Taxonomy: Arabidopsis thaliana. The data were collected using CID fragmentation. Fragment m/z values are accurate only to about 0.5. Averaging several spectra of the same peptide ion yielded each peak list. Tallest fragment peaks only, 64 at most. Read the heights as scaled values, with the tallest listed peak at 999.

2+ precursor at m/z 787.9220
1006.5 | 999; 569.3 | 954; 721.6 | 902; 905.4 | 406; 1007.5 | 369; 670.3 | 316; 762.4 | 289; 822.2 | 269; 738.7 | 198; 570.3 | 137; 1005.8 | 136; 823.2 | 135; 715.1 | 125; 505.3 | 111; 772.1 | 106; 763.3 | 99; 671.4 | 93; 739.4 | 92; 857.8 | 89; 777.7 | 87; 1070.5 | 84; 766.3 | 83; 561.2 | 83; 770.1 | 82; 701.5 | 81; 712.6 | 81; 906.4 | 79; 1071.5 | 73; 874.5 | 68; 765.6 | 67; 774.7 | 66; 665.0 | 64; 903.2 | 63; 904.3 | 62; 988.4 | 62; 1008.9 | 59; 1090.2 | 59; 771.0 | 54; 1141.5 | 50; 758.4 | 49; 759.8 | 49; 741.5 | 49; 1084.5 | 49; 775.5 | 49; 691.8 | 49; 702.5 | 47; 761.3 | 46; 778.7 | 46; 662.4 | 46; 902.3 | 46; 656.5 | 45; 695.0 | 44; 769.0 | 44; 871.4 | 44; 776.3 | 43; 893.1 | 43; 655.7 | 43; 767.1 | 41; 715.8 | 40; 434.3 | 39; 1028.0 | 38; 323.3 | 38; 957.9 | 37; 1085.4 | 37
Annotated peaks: {"569.3": "y5", "670.3": "y6", "874.5": "y8", "1070.5": "y10", "1141.5": "y11", "434.3": "b1", "505.3": "b2", "701.5": "b4", "758.4": "b5", "905.4": "b6", "1006.5": "b7", "570.3": "y5 13C", "671.4": "y6 13C", "702.5": "b4 13C", "906.4": "b6 13C", "1007.5": "b7 13C"}
Match: [iTRAQ8plex]-EAPVGFTPPQLD (confident, 99%)
Mods: an iTRAQ 8-plex tag on the N-terminus | Formula: C65[13C]7H111N16[15N]O22 | Monoisotopic mass: 1573.8295 Da | Order not shown by the fragments: P3-V4, P8-D12